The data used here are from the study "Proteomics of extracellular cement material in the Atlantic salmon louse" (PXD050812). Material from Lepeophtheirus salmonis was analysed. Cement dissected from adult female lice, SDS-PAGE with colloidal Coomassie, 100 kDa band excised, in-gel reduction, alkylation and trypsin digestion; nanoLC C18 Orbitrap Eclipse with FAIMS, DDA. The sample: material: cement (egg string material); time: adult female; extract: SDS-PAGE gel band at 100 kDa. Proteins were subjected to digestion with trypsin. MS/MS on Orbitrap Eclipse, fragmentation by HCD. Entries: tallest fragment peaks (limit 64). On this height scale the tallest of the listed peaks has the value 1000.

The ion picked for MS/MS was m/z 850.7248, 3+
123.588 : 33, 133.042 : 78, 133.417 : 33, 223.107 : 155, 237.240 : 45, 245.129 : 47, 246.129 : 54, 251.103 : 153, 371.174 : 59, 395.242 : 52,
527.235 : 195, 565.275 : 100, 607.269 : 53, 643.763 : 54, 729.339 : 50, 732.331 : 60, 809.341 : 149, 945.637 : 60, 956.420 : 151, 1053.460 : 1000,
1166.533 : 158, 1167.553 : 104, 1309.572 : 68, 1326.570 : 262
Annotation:
565.275: y4
809.341: y6
956.420: y7
1053.460: y8
527.235: y8^2+
1166.533: y9
1326.570: y10
251.103: b2
607.269: b5
1309.572: y10-NH3
223.107: a2
245.129: internal-PF
371.174: internal-C(cam)LP
133.042: Imm-C(cam)
Best match: SYIENGFVNSIC(cam)LPFEDNFER
Confidence: very likely
Mods: carbamidomethylation on C12 | Elemental formula: C114H164N28O37S | Precursor error: -0.3 ppm | Share of listed intensity explained: 83% | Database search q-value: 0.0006 | Protein: (salmon louse) hypothetical protein (LSAA_1253, A0A0K2U417) | Residues: 328-348 | Protein's organism: Lepeophtheirus salmonis